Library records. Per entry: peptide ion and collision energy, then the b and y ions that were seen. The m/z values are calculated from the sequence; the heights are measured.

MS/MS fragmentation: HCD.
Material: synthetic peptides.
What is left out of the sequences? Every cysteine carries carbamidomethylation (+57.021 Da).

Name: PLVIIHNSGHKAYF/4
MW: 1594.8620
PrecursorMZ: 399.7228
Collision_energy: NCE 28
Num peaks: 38
166.086 100 y1
211.144 59 b2
310.213 53 b3
329.150 19 y2
333.174 6 y5 2+
337.223 11 b6 2+
354.170 10 y9 3+
356.870 3 b10 3+
361.685 1 y6 2+
391.865 5 y10 3+
394.245 10 b7 2+
399.568 18 b11 3+
405.201 4 y7 2+
423.247 20 b12 3+
423.297 30 b4
429.560 7 y11 3+
437.761 2 b8 2+
462.222 8 y8 2+
462.582 12 y12 3+
466.272 5 b9 2+
477.602 15 b13 3+
500.277 6 y13 3+
528.282 16 y4
530.752 62 y9 2+
534.801 5 b10 2+
536.381 8 b5
587.294 43 y10 2+
598.849 6 b11 2+
634.367 7 b12 2+
643.836 46 y11 2+
665.341 4 y5
673.440 2 b6
693.370 15 y12 2+
722.362 4 y6
809.394 5 y7
923.437 13 y8
931.536 2 b9
1060.496 3 y9

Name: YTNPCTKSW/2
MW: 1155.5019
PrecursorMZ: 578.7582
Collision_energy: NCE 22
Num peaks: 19
205.097 12 y1
265.118 31 b2
292.129 12 y2
379.161 22 b3
389.681 14 y6 2+
420.224 5 y3
446.703 43 y7 2+
476.214 1 b4
476.713 2 b8 2+
497.227 4 y8 2+
521.272 4 y4
636.245 1 b5
681.302 5 y5
737.292 2 b6
778.355 100 y6
865.387 6 b7
892.398 45 y7
952.419 13 b8
993.446 7 y8

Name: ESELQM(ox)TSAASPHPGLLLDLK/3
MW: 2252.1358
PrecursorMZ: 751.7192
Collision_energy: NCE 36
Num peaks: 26
147.113 40 y1
217.082 20 b2
260.197 62 y2
346.124 30 b3
375.224 15 y3
434.779 4 y8 2+
459.209 5 b4
488.308 12 y4
503.308 7 y9 2+
551.835 7 y10 2+
595.351 3 y11 2+
601.392 8 y5
630.869 4 y12 2+
666.388 12 y13 2+
709.904 10 y14 2+
714.476 3 y6
760.428 10 y15 2+
771.497 10 y7
833.945 4 y16 2+
868.550 100 y8
1005.609 12 y9
1102.662 31 y10
1189.694 15 y11
1331.768 8 y13
1418.800 4 y14
1519.848 5 y15

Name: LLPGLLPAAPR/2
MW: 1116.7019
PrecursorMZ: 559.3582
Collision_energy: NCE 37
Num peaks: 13
175.119 1 y1
227.175 3 b2
256.153 4 y5 2+
272.172 3 y2
343.209 1 y3
381.250 10 b4
414.246 3 y4
446.274 5 y9 2+
511.299 100 y5
624.383 17 y6
737.467 7 y7
794.488 19 y8
891.541 26 y9

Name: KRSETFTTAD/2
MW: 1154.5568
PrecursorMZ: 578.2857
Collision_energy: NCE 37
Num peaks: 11
134.045 55 y1
205.082 100 y2
306.130 21 y3
375.201 23 b6 2+
425.725 36 b7 2+
476.248 30 b8 2+
501.278 22 b4
602.326 41 b5
749.394 56 b6
850.442 55 b7
951.489 36 b8

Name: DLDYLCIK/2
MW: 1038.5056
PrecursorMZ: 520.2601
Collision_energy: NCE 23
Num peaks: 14
147.113 6 y1
229.118 39 b2
260.197 5 y2
344.145 21 b3
406.205 2 y6 2+
420.228 13 y3
462.747 3 y7 2+
507.209 5 b4
533.312 21 y4
620.293 3 b5
696.375 29 y5
780.323 1 b6
811.402 100 y6
893.407 2 b7

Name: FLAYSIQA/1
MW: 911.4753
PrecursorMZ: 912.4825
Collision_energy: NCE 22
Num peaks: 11
218.114 33 y2
261.160 9 b2
331.198 21 y3
332.197 32 b3
418.230 26 y4
495.260 36 b4
581.293 44 y5
582.292 58 b5
652.330 21 y6
695.376 100 b6
823.435 90 b7